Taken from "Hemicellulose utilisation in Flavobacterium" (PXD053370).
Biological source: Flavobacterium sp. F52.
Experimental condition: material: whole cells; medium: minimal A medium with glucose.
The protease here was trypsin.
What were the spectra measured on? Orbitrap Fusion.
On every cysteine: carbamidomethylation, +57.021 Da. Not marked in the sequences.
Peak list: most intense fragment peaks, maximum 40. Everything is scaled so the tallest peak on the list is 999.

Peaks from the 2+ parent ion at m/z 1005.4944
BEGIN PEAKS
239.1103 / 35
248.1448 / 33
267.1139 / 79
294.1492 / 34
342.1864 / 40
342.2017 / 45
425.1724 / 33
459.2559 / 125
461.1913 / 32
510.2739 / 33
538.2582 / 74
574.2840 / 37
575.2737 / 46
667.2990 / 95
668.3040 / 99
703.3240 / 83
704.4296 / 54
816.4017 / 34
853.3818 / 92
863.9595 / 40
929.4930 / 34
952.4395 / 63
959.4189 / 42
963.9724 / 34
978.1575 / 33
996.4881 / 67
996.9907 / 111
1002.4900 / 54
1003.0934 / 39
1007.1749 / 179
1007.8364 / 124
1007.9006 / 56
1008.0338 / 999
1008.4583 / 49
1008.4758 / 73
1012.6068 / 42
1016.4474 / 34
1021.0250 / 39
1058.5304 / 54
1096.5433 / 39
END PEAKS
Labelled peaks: 459.26 is y4, 574.28 is y5, 703.32 is y6, 816.40 is y7, 929.49 is y8, 1058.53 is y9, 267.11 is b2, 425.17 is b4, 538.26 is b5, 667.30 is b6, 853.38 is b7, 952.44 is b8, 239.11 is a2, 996.49 is precursor-H2O++, 996.99 is precursor-NH3++, 342.20 is internal VEL
Candidates:
- HESALEWVELLEDTPNK [almost certain, 99%]
Chemical formula: C89H136N22O31
Precursor error: +0.0 ppm
Matched intensity: 32%
Bond coverage: 11 of 16
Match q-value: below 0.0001
Neutral mass: 2008.974 Da